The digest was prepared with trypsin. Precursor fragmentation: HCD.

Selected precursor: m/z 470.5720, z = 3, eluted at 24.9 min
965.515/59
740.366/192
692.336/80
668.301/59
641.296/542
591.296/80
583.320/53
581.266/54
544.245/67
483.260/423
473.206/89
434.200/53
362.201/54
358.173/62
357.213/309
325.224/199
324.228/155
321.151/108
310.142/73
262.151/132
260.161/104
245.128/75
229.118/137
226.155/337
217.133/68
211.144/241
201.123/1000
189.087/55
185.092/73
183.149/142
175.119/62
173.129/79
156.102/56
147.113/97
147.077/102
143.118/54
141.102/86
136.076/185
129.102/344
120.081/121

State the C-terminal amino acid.
Lysine [K].

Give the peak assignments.
m/z 147.113: y1
m/z 310.142: y2
m/z 473.206: y3
m/z 544.245: y4
m/z 641.296: y5
m/z 321.151: y5++
m/z 740.366: y6
m/z 965.515: y8
m/z 483.260: y8++
m/z 591.296: y10++
m/z 229.118: b2
m/z 129.102: y1-H2O
m/z 201.123: a2
m/z 226.155: internal PK
m/z 325.224: internal PKV
m/z 136.076: imm(Y)

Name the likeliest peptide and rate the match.
1. DITDPKVPAYM(diox)K | 90%